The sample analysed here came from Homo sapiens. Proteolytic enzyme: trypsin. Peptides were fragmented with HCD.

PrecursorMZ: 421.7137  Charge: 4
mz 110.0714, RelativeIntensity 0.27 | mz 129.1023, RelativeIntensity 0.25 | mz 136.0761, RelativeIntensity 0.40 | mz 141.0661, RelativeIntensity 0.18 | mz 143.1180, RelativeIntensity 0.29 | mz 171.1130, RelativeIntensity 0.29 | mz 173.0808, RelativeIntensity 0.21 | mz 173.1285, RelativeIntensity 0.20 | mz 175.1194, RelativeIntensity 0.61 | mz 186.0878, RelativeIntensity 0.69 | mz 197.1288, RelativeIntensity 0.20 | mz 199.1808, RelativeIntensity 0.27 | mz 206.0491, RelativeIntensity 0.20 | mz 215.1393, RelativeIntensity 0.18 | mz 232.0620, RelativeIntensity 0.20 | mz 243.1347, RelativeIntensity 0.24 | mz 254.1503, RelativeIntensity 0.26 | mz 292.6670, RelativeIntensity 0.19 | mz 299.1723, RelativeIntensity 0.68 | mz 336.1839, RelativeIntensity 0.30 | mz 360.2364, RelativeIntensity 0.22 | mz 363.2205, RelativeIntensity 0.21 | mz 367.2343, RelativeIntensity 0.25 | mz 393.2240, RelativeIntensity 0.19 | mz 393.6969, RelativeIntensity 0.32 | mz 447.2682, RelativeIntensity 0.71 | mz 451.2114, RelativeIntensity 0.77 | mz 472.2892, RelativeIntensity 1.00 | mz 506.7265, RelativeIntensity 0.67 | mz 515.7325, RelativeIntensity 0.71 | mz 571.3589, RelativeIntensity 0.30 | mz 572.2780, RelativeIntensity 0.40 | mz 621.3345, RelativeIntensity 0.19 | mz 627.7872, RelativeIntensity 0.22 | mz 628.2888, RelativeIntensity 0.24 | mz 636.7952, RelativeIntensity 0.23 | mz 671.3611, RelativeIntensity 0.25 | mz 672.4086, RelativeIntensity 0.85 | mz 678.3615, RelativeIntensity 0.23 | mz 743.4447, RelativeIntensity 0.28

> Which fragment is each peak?
y1 at 175.1194; y3 at 360.2364; y4 at 447.2682; y5++ at 292.6670; y6 at 671.3611; y6++ at 336.1839; y7++ at 393.6969; y8++ at 451.2114; y9++ at 515.7325; y10++ at 572.2780; y11++ at 636.7952; b2 at 186.0878; b3 at 299.1723; y9-H2O++ at 506.7265; y11-H2O++ at 627.7872; y11-NH3++ at 628.2888; internal-IE-CO at 215.1393; internal-IE at 243.1347; imm. H at 110.0714

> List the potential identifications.
ANLIELEDDSHSGKR (confident)